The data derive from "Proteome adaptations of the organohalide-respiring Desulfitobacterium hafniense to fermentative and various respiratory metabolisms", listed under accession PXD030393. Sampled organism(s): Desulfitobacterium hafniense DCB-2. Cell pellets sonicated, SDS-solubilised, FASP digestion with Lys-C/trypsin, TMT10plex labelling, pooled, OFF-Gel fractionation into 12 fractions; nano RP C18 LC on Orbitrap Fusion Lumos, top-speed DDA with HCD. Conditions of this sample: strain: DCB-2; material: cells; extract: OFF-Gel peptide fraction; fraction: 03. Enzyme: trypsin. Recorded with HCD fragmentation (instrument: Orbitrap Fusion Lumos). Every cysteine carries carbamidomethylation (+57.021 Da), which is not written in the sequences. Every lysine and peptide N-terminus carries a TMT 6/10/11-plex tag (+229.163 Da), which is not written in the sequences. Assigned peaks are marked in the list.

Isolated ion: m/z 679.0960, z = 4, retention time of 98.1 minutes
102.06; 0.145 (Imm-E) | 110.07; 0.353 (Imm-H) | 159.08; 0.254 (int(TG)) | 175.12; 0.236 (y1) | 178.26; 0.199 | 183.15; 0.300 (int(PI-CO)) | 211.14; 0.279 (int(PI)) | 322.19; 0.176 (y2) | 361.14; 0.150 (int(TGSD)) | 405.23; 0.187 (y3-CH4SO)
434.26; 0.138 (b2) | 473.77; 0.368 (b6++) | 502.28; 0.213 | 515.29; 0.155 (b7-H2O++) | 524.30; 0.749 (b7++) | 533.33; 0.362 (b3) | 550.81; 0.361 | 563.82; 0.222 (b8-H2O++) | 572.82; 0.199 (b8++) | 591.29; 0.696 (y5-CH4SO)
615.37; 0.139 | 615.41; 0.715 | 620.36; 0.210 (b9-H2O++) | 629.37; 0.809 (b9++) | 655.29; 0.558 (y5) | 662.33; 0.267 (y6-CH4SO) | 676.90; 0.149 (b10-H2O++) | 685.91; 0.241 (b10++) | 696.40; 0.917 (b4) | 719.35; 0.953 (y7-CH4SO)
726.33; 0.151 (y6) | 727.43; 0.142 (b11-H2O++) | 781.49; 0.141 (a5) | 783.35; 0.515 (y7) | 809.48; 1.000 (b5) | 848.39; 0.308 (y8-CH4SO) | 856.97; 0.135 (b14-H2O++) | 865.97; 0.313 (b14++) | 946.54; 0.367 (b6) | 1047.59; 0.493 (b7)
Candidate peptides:
- GFVYIHTPIITGSDAEGAGEM[+15.9949]FR [99%]
Mods: oxidation on M21; Elemental formula: C119[13C]4H186N29[15N]O37S; Calculated mass: 2712.3420 Da; Bonds covered: 15 of 22; From protein: Asparagine--tRNA ligase (asnS, Q24MK1); Location: 153-175; Protein's organism: Desulfitobacterium hafniense; Measured neutral mass: 2712.355 Da; Residues whose order the peaks leave open: G1-F2, T11-D14, A15-E16, G19-M21